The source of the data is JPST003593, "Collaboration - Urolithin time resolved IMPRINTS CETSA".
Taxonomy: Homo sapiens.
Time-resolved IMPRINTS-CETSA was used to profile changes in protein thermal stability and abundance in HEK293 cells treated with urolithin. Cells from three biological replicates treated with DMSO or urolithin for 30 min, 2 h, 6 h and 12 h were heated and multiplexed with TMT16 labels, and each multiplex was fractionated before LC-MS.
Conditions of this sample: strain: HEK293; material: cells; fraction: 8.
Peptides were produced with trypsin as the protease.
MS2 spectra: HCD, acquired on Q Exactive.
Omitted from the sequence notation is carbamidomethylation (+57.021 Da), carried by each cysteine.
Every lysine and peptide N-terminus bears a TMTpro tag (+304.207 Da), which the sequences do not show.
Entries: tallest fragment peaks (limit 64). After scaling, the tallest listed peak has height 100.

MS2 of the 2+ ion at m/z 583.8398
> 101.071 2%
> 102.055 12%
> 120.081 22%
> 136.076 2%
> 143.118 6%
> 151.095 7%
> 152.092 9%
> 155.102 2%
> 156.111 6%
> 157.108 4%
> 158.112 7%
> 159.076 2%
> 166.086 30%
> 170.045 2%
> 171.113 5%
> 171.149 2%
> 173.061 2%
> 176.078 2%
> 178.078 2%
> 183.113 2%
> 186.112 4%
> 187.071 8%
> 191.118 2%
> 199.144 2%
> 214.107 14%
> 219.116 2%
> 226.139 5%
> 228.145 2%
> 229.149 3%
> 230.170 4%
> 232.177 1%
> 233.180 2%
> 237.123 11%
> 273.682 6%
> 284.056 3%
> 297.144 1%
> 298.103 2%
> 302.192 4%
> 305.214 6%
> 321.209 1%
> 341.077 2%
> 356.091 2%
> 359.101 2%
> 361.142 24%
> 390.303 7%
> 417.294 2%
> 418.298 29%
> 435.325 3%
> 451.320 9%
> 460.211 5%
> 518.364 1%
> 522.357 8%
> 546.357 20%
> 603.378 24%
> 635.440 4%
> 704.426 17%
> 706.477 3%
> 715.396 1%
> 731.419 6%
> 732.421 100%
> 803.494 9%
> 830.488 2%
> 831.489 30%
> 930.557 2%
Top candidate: LQGEVVAF
P(correct): 0.99
Modified residues: only the fixed ones
Elemental formula: C48[13C]7H88N10[15N]2O15
Theoretical neutral mass: 1165.6668 Da
Bonds covered: 7 of 7
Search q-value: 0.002
Taxon: Homo sapiens
Cleavage: one end was not made by the enzyme
Order taken from the database: none
Interpreted peaks:
166.086	y1+
237.123	y2+
418.298	b1+
546.357	b2+
603.378	b3+
732.421	b4+
831.489	b5+
930.557	b6+
715.396	b4-NH3+
390.303	a1+
518.364	a2+
704.426	a4+
803.494	a5+
143.118	internal VA-CO
159.076	internal GE-CO
171.113	internal VA
171.149	internal VV-CO
187.071	internal GE
199.144	internal VV
101.071	Q immonium
102.055	E immonium
120.081	F immonium
305.214	intact tag